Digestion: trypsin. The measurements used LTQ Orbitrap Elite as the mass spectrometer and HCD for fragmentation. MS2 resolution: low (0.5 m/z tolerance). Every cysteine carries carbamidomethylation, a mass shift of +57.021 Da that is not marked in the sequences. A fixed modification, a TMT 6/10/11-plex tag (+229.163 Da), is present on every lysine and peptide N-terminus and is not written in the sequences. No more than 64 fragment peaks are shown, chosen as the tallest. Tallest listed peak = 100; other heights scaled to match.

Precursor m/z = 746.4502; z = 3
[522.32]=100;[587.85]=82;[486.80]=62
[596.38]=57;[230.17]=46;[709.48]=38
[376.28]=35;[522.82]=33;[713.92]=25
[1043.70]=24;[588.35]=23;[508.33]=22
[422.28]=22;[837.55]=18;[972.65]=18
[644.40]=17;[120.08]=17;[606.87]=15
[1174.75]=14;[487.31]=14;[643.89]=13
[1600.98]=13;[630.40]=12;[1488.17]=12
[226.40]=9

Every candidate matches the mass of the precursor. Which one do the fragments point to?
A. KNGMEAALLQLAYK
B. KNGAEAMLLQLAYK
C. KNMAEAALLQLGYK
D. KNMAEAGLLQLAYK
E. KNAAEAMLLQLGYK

Best fit: E

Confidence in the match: confident
Peak identities: 376.28 is y1 | 422.28 is b4++ | 486.80 is b5++ | 522.32 is b6++ or y2-NH3 | 587.85 is b7++ | 596.38 is y3 | 644.40 is b8++ | 709.48 is y4 | 837.55 is y5 | 972.65 is b5 | 1043.70 is b6 | 1174.75 is b7